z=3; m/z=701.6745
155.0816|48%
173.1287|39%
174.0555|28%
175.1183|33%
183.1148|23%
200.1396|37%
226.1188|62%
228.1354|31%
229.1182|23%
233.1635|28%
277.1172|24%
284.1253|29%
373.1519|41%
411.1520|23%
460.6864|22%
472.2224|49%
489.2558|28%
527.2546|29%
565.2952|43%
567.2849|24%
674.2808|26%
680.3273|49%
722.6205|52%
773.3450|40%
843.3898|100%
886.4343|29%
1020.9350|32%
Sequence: ATEPQM(ox)VLFNLYDDW(kyn)LK - 0.35
Peak identities: b2-H2O (155.08) | b3-H2O (284.13) | int. PQM(ox) (373.15) | int. PQM(ox)V (472.22) | b5 (527.25) | y4 (565.30) | b6 (674.28) | y5 (680.33) | b7 (773.35) | y6 (843.39) | b8 (886.43)

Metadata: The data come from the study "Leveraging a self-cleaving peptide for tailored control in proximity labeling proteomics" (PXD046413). Species: Homo sapiens. Recorded for this sample: material: cells; extract: streptavidin pull-down of biotinylated proteins. Digestion of the proteins employed trypsin. The measurements were made on Q Exactive HF. The software merged each recognised isotope cluster into one peak at charge 1.